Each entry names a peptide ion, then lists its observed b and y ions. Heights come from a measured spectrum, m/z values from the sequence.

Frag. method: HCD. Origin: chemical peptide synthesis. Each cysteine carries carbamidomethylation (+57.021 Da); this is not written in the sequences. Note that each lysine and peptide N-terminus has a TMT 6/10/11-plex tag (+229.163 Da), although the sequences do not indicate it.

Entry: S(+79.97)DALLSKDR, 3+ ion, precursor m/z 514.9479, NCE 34
175.119 999 y1
324.206 30 y3++
367.722 100 y4++
397.169 60 b1
424.264 120 y5++
480.806 100 y6++
512.195 260 b2
516.324 959 y7++
573.838 90 y8++
583.233 140 b3
627.349 40 b7++
684.862 270 b8++
696.317 130 b4
734.436 50 y4
809.401 30 b5

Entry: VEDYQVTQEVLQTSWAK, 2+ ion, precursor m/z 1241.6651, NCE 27
329.239 210 b1
376.276 619 y1
447.313 390 y2
458.281 230 b2
573.308 999 b3
633.392 250 y3
720.424 330 y4
736.371 230 b4
821.472 400 y5
864.430 420 b5
949.530 420 y6
963.498 569 b6
1062.615 380 y7
1064.546 190 b7
1161.683 210 y8
1192.605 140 b8
1290.725 160 y9
1321.647 230 b9
1418.784 90 y10
1420.716 210 b10
1519.832 240 y11
1533.800 120 b11
1618.900 60 y12
1661.858 90 b12
1910.022 70 y14

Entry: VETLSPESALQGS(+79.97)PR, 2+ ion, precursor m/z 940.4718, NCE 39
175.119 370 y1
272.172 999 y2
329.239 440 b1
458.281 470 b2
559.329 450 b3
672.413 380 b4
759.445 549 b5
985.540 70 b7
1072.572 80 b8
1143.609 90 b9
1256.694 60 b10
1384.752 50 b11

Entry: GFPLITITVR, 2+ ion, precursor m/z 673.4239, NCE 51
175.119 599 y1
274.187 80 y2
287.192 699 b1
375.235 50 y3
408.271 30 y7++
434.260 999 b2
488.319 40 y4
531.313 190 b3
589.367 40 y5
644.397 699 b4
702.451 40 y6
757.481 140 b5
815.535 20 y7
858.529 50 b6
912.588 30 y8

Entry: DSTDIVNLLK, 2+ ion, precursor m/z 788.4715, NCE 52
345.197 420 b1
376.276 180 y1
432.229 130 b2
489.360 60 y2
533.277 80 b3
602.444 10 y3
648.304 999 b4
761.388 120 b5
860.456 40 b6
974.499 30 b7

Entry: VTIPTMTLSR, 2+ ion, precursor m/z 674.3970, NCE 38
175.119 659 y1
262.151 100 y2
329.239 829 b1
375.235 70 y3
403.215 30 y7++
430.286 999 b2
476.283 60 y4
543.370 889 b3
607.323 60 y5
640.423 10 b4
708.371 50 y6
741.471 290 b5
805.424 809 y7
872.511 140 b6
918.508 160 y8
973.559 150 b7
1019.555 579 y9
1086.643 30 b8
1173.675 80 b9

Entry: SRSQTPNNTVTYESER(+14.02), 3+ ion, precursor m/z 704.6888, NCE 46
189.135 999 y1
237.155 190 b2++
280.671 70 b3++
317.202 120 b1
318.177 100 y2
344.701 120 b4++
395.224 130 b5++
405.209 440 y3
443.751 50 b6++
473.303 70 b2
500.772 490 b7++
534.252 260 y4
557.794 549 b8++
560.335 240 b3
608.318 300 b9++
657.852 60 b10++
688.394 90 b4
697.315 280 y5
789.442 90 b5
798.363 549 y6
897.431 210 y7
998.479 80 y8
1000.537 100 b7
1112.522 60 y9
1114.580 50 b8
1323.618 90 y11